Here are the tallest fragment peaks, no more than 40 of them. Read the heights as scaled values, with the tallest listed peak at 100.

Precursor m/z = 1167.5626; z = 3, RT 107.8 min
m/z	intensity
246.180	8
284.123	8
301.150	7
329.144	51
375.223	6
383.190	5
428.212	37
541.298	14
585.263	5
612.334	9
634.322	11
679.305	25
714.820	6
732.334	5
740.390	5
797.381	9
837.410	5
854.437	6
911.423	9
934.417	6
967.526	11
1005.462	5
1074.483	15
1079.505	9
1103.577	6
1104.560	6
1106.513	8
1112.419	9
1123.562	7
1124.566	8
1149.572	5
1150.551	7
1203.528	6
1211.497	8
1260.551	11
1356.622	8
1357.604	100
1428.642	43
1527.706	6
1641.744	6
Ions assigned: 246.180 (y2) | 284.123 (internal-PGQ(deam)) | 301.150 (a3) | 329.144 (b3) | 375.223 (y3) | 428.212 (b4) | 541.298 (b5) | 612.334 (b6) | 634.322 (y5) | 679.305 (y11++) | 714.820 (y12++) | 740.390 (b7) | 797.381 (y6) | 837.410 (b8-NH3) | 854.437 (b8) | 911.423 (y7) | 967.526 (b9) | 1074.483 (y8) | 1203.528 (y9) | 1260.551 (y10) | 1357.604 (y11) | 1428.642 (y12) | 1527.706 (y13) | 1641.744 (y14)
Likeliest peptide: DNVVIAQNLTATTFNQENVAPGQ(deam)YNYC(cam)VEVK - near certain, 99%
Calculated mass: 3499.6566 Da; Mass error: +2.7 ppm; Backbone bonds with an ion: 19 of 30; Neutral mass: 3499.666 Da

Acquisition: Enzyme: trypsin. Peptides were fragmented with HCD and the spectra were recorded on Q Exactive Plus.